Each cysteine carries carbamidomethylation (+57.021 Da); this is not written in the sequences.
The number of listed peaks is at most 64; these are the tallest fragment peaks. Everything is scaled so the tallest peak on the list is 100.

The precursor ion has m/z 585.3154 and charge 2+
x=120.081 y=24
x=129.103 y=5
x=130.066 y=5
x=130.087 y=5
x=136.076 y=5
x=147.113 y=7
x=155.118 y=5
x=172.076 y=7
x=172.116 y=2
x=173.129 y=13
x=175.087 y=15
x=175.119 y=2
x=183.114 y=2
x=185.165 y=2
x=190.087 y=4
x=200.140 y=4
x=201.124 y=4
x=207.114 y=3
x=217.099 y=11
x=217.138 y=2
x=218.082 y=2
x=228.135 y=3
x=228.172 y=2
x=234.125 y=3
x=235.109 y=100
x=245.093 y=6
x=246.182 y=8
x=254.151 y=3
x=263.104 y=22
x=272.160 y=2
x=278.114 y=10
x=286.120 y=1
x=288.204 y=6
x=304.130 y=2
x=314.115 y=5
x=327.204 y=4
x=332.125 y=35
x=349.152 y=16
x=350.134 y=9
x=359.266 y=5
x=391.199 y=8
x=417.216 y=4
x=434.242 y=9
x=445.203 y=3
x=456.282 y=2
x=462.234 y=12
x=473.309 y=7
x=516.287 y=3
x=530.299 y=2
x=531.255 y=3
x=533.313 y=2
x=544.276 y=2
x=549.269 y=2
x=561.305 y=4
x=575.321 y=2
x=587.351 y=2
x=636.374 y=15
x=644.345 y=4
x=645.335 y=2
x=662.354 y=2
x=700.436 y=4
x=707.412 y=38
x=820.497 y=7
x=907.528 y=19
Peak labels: 147.11 -> y1 +K, 246.18 -> y2 +V, 359.27 -> y3 +I, 473.31 -> y4 +N, 636.37 -> y5 +Y, 707.41 -> y6 +A, 820.50 -> y7 +I, 907.53 -> y8 +S, 263.10 -> b2 +N(deam)F, 350.13 -> b3 +S, 129.10 -> y1-H2O, 130.09 -> y1-NH3, 228.17 -> y2-H2O, 456.28 -> y4-NH3, 245.09 -> b2-H2O, 332.13 -> b3-H2O, 235.11 -> a2, 173.13 -> SI-CO internal, 183.11 -> SI-H2O internal, 200.14 -> NI-CO internal, 201.12 -> SI internal, 228.14 -> NI internal, 254.15 -> SIA-H2O internal, 272.16 -> SIA internal, 278.11 -> YN internal, 327.20 -> NIV internal, 349.15 -> AYN internal, 391.20 -> YNI internal, 462.23 -> IAYN internal, 120.08 -> imm F, 136.08 -> imm Y
Shortlist:
  N(deam)FSIAYNIVK (confidence 99%)
Chemical formula: C55H84N12O16
Monoisotopic mass: 1168.6128 Da
Matched intensity: 76%
Backbone bonds with an ion: 8 of 9
Protein: Retinoid isomerohydrolase (RPE65, Q16518)
Protein positions: 199-208
Taxon: Homo sapiens
Measured neutral mass: 1168.616 Da
Order not shown by the fragments: N1-F2

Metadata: The analysed material came from Homo sapiens. Proteins were proteolysed with trypsin. Precursors were fragmented using HCD.